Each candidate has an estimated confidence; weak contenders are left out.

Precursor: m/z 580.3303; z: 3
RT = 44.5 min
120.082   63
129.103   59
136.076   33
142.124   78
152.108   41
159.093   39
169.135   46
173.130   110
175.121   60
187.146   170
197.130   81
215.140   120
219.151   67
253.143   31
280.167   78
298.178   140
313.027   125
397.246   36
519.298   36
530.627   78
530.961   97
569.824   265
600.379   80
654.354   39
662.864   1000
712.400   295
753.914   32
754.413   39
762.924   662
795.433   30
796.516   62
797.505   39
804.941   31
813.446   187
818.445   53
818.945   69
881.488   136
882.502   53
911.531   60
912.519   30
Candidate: LTTVWTRPGPEVLNR, confident
PTMs: none
Theoretical neutral mass: 1737.9526 Da
Mass error: +9.5 ppm
Share of listed intensity explained: 71%
Bonds covered: 8 of 14
From protein: Chondroitin sulfate glucuronyltransferase (CHPF2, Q9P2E5)
Protein positions: 592-606
Ion assignments: 159.093 = imm(W), 175.121 = y1, 187.146 = a2, 197.130 = b2-18, 215.140 = b2, 298.178 = b3-18, 397.246 = b4-18, 519.298 = y9^2+, 569.824 = y10^2+, 654.354 = y11-17^2+, 662.864 = y11^2+, 712.400 = y12^2+, 753.914 = y13-18^2+, 754.413 = y13-17^2+, 762.924 = y13^2+, 804.941 = y14-17^2+, 813.446 = y14^2+, 881.488 = y8

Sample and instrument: Organism(s): Homo sapiens. Fragmentation | HCD.